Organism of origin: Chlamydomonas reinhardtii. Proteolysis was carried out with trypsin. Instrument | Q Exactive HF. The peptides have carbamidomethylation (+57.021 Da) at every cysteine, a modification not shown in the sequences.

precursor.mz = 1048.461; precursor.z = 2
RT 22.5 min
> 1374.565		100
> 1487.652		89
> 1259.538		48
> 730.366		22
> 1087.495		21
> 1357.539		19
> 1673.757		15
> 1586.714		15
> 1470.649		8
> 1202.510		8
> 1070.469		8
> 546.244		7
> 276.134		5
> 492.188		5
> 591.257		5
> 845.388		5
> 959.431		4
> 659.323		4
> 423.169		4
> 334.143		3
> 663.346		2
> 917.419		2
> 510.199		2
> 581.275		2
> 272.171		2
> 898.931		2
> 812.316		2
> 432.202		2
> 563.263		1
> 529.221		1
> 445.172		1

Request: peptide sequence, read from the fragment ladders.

Neutral precursor mass: 2094.907 Da, from m/z 1048.461 at charge 2+.

For the y series, read from the C-terminus and start from water plus a proton (19.018):
y2 272.171: +253.153 = maybe P + R; order not shown
y3 432.202: +160.031 = C(+57.02)
y4 546.244: +114.042 = N
y5 659.323: +113.079 = L/I
y6 730.366: +71.043 = A
y7 845.388: +115.022 = D
y8 959.431: +114.043 = N
y9 1087.495: +128.064 = Q
y10 1202.510: +115.015 = D
y11 1259.538: +57.028 = G
y12 1374.565: +115.027 = tentatively D
y13 1487.652: +113.087 = L/I
y14 1586.714: +99.062 = V
y15 1673.757: +87.043 = S
Difference between MH+ and the last y ion: 422.16 = residues left unassigned

From the N-terminus, the b series, with one proton (1.007) as its origin:
b2 276.134: +275.127 = maybe F + Q, or K + M(+15.99); order not shown
b3 423.169: +147.035 = M(+15.99)
b4 510.199: +87.030 = S

Combined: [gap 275.127]M[Oxidation]SVL[gap 115.027]GDQNDALNC[gap 253.153]. These steps give only the mass of each gap. Each L may be isoleucine.

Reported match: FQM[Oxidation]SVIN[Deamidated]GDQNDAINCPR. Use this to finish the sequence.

FQ weighs 275.127, for the gap of 275.127.
N[Deamidated] weighs 115.027, for the gap of 115.027.
PR weighs 253.154, for the gap of 253.153.
Its calculated mass is 2094.910 Da, and the precursor gives 2094.907.

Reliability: 99%
Interpreted peaks: 272.171 -> y2 | 276.134 -> b2 | 334.143 -> internal M[Oxidation]SV | 423.169 -> b3 | 432.202 -> y3 | 492.188 -> b4-H2O | 510.199 -> b4 | 529.221 -> y4-NH3 | 546.244 -> y4 | 591.257 -> b5-H2O | 659.323 -> y5 | 730.366 -> y6 | 845.388 -> y7 | 959.431 -> y8 | 1070.469 -> y9-NH3 | 1087.495 -> y9 | 1202.510 -> y10 | 1259.538 -> y11 | 1357.539 -> y12-NH3 | 1374.565 -> y12 | 1487.652 -> y13 | 1586.714 -> y14 | 1673.757 -> y15